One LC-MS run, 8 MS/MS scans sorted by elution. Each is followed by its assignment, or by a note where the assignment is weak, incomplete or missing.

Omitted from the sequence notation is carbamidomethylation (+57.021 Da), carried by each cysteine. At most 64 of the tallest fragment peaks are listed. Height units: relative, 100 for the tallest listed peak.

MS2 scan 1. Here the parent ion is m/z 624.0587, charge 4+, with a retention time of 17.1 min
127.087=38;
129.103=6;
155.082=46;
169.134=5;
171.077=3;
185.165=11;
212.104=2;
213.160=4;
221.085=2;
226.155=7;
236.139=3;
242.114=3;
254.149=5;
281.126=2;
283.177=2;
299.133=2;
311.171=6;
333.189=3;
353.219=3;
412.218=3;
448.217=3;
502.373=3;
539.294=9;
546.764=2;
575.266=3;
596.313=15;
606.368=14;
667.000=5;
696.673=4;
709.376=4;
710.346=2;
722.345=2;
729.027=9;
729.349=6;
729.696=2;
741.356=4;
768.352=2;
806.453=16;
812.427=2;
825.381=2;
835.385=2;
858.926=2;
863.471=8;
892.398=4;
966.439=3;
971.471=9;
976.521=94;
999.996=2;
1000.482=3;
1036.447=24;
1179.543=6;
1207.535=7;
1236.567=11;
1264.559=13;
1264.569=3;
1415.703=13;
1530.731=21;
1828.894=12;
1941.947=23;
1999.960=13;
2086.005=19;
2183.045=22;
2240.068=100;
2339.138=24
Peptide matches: {"GPVGPSGP(+15.99)P(+15.99)GKDGTSGHP(+15.99)GPIGPP(+15.99)GPR": "65%"}
Peak assignments:
ion	m/z
a2	127.087
b2	155.082
int(GP(+15.99))	171.077
a3	226.155
b3-H2O	236.139
int(GPS)	242.114
b3	254.149
a4	283.177
int(GPSG)	299.133
b4	311.171
int(P(+15.99)P(+15.99)GK)	412.218
y5	539.294
y6	596.313
y21^3	667.000
b24^3	722.345
b25^3	741.356
y8	806.453
b10	835.385
y9	863.471
y20^2	971.471
y10	976.521
y21^2	999.996
b14	1236.567
y15	1415.703
y16	1530.731
y19	1828.894
y20	1941.947
y22	2086.005
y23	2183.045
y24	2240.068
y25	2339.138

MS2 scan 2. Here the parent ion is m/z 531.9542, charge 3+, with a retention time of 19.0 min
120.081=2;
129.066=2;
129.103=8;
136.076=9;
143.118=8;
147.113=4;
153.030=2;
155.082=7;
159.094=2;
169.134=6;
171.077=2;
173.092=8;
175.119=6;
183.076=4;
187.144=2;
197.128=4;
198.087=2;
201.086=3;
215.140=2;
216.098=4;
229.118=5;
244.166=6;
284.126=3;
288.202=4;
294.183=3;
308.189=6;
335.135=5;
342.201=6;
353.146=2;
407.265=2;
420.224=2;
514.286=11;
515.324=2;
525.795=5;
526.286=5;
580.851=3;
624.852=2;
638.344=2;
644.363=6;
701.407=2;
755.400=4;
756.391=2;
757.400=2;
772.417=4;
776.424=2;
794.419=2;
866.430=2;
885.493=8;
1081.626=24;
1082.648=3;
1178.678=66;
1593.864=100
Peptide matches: {"EATNPPVIQEEK(+14.02)PK": "70%", "EATNPPVIQEE(+14.02)KPK": "20%"}
Positional isomers that this scan does not fully resolve.
Peak assignments under the best match:
ion	m/z
y1-H2O	129.103
y1	147.113
a2	173.092
b2-H2O	183.076
b2	201.086
y2	244.166
b3-H2O	284.126
int(PPV)	294.183
int(PPVI)	407.265
y4	515.324
prec-NH3^3	526.286
y11-NH3^2	638.344
y5	644.363
y6-NH3	755.400
y6	772.417
y7	885.493
y9	1081.626
y10	1178.678

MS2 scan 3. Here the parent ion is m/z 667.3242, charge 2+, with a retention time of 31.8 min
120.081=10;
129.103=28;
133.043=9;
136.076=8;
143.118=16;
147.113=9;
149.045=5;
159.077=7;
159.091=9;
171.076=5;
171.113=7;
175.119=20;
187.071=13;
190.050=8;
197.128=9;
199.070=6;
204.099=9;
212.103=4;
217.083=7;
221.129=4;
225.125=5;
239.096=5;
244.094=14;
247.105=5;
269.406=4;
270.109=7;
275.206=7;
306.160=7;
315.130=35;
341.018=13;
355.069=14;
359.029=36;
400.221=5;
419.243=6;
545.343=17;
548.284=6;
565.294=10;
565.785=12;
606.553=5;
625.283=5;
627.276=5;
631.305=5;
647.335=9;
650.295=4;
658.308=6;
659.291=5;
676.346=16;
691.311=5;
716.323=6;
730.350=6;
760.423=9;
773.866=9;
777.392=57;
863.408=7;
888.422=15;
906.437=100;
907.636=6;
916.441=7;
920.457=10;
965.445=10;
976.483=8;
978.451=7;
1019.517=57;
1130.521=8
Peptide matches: {"ADQIETQQ(+0.98)LMR": "90%", "ADQIETQ(+0.98)QLMR": "5%"}
Positional isomers that this scan does not fully resolve.
Peak assignments under the best match:
ion	m/z
a2	159.077
y1	175.119
b2	187.071
int(DQ)	244.094
y2	306.160
b3	315.130
y3	419.243
y4	548.284
y9-H2O^2	565.294
y9-NH3^2	565.785
b6	658.308
y5	676.346
y6	777.392
y7-H2O	888.422
y7	906.437
y8	1019.517

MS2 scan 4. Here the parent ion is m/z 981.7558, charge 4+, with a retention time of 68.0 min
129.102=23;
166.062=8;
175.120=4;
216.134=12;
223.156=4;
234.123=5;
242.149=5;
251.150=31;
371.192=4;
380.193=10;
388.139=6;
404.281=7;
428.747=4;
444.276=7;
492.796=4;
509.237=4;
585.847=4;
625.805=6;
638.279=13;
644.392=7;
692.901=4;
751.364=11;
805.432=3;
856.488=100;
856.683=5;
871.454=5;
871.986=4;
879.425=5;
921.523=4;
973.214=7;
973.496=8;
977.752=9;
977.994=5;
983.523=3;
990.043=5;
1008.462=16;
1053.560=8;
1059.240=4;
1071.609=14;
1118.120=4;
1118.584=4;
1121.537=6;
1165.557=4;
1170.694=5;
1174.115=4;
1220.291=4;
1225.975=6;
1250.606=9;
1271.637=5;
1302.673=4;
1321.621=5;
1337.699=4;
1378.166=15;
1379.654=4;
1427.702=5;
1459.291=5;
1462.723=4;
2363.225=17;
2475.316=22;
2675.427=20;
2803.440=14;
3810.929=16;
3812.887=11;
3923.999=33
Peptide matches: {"LHEEEIQELQ(+0.98)AQIQEQHVQIDVDVSKPDLTAALR": "85%", "LHEEEIQELQAQIQEQ(+0.98)HVQIDVDVSKPDLTAALR": "5%", "LHEEEIQELQAQIQEQHVQ(+0.98)IDVDVSKPDLTAALR": "5%"}
Positional isomers that this scan does not fully resolve.
Peak assignments under the best match:
ion	m/z
y1	175.120
int(SK)	216.134
a2	223.156
int(IQ)	242.149
b2	251.150
int(EIQ)	371.192
b3	380.193
y8^2	428.747
y9^2	492.796
b4	509.237
y11^2	585.847
b10^2	625.805
b5	638.279
y13^2	692.901
b6	751.364
y8	856.488
b7	879.425
b8	1008.462
y10	1071.609
b9	1121.537
y11	1170.694
b10	1250.606
b11	1321.621
y24^2	1337.699
y22	2475.316
y25	2803.440
y33	3810.929
prec	3923.999

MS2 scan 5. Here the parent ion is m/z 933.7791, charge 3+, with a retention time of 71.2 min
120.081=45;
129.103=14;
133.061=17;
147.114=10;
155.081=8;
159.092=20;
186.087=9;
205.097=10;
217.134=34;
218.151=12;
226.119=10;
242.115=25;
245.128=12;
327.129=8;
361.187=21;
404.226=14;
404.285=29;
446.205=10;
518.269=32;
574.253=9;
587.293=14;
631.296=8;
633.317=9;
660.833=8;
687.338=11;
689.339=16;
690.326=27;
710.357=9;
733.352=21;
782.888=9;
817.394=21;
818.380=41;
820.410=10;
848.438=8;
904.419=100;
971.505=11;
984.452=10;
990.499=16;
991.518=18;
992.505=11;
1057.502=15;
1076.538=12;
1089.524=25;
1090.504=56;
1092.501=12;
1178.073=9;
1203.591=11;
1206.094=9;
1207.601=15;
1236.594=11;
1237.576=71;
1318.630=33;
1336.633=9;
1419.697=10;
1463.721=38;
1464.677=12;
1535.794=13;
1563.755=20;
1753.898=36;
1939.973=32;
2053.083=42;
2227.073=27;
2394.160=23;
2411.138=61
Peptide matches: {"SGPFGQIFRPDNFVFGQ(+0.98)SGAGNNWAK": "80%", "SGPFGQIFRPDNFVFGQSGAGN(+0.98)NWAK": "5%"}
Positional isomers that this scan does not fully resolve.
Peak assignments under the best match:
ion	m/z
imm F	120.081
y1-H2O	129.103
y1	147.114
int(GP)	155.081
imm W	159.092
int(GQ)	186.087
int(FG)	205.097
int(PF-CO)	217.134
y2	218.151
b3	242.115
int(PF)	245.128
int(PDN)	327.129
int(NFV)	361.187
y3	404.226
b5	446.205
y4	518.269
b6	574.253
b7	687.338
y6	689.339
y14-H2O^2	733.352
y8	817.394
y9	904.419
b9	990.499
y11	1090.504
y22^2	1206.094
y12	1237.576
y13-H2O	1318.630
y13	1336.633
b13	1463.721
y22-NH3	2394.160
y22	2411.138

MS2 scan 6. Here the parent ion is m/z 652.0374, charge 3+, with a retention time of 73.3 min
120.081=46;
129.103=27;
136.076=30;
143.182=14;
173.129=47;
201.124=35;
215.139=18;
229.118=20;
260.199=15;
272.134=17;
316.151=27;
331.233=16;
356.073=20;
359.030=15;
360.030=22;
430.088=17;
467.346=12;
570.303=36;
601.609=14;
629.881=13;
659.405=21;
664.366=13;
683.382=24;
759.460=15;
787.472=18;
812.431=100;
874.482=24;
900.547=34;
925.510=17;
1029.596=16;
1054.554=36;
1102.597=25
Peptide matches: {"RN(+0.98)VQALEIELQSQLALK": "90%", "RNVQ(+0.98)ALEIELQSQLALK": "5%"}
Positional isomers that this scan does not fully resolve.
Peak assignments under the best match:
ion	m/z
y1-H2O	129.103
y2	260.199
b2	272.134
y3	331.233
b5	570.303
y6	659.405
b6	683.382
y7	787.472
b7	812.431
y8	900.547
b8	925.510
y9	1029.596
b9	1054.554

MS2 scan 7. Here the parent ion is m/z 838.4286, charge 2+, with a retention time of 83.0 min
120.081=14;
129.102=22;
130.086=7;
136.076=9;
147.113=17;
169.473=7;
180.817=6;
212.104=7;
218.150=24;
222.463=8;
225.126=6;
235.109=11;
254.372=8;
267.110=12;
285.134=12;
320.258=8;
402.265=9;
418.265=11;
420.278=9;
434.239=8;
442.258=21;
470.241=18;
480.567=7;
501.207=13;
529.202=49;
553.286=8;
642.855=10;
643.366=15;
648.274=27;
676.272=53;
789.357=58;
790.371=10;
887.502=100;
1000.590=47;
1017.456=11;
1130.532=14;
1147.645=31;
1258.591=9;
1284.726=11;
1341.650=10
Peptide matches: {"DFEHFLPMLQTVAK": "99%"}
Peak assignments:
ion	m/z
imm F	120.081
y1-H2O	129.102
y1-NH3	130.086
y1	147.113
y2	218.150
a2	235.109
int(EH)	267.110
int(HF)	285.134
y4	418.265
int(PMLQ)	470.241
a4	501.207
b4	529.202
y11^2	642.855
a5	648.274
b5	676.272
b6	789.357
y8	887.502
y9	1000.590
b8	1017.456
b9	1130.532
y10	1147.645
b10	1258.591
y11	1284.726
b11-H2O	1341.650

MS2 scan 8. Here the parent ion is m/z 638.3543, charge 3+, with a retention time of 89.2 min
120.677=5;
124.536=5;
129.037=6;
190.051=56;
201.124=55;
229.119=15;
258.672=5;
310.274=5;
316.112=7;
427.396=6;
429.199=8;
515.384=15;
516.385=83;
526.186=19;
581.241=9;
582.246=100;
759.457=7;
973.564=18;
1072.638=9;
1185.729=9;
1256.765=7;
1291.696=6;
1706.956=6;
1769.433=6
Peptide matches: {"DLADELALVDVIEDK(+14.02)LK": "25%", "DLADELALVDVIE(+14.02)DKLK": "5%"}
Positional isomers that this scan does not fully resolve.
Peak assignments under the best match:
ion	m/z
a2	201.124
b2	229.119
y6	759.457
y8	973.564
y9	1072.638
y10	1185.729
y11	1256.765

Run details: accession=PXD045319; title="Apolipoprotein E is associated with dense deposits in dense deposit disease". Sample species: Homo sapiens. Sample conditions: material: laser-microdissected glomeruli (FFPE kidney biopsy). Cleavage enzyme: trypsin.